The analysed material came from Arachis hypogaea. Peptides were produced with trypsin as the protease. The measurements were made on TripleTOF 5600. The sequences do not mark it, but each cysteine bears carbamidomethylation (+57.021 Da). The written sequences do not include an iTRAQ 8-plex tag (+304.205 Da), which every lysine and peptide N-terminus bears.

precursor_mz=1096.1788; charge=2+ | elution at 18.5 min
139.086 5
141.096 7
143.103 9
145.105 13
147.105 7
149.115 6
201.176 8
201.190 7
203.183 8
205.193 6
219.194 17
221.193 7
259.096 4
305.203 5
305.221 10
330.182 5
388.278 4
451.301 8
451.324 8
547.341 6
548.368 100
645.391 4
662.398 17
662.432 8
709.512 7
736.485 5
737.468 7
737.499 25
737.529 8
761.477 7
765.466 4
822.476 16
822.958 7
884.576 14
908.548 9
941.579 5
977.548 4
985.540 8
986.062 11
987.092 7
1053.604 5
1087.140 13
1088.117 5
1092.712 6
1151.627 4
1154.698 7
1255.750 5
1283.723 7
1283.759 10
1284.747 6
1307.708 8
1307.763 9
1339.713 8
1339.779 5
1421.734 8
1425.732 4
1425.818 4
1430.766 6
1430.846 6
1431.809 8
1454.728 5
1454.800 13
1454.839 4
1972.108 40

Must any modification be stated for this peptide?
No, none to report.

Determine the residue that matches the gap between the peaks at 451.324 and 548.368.
Difference 97.044, in line with proline (P) (residue mass 97.053).

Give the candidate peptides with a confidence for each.
KFGVNEFVNPK
Confidence: 0.99
Close rivals: none

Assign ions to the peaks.
* 451.32 = y1
* 548.37 = y2
* 662.40 = y3
* 761.48 = y4
* 908.55 = y5
* 1151.63 = y7
* 1307.71 = y9
* 1454.80 = y10
* 737.50 = b1
* 884.58 = b2
* 941.58 = b3
* 1154.70 = b5
* 1283.76 = b6
* 1430.85 = b7
* 822.48 = b9 2+
* 645.39 = y3-NH3
* 709.51 = a1
* 1255.75 = a6
* 1087.14 = parent-H2O 2+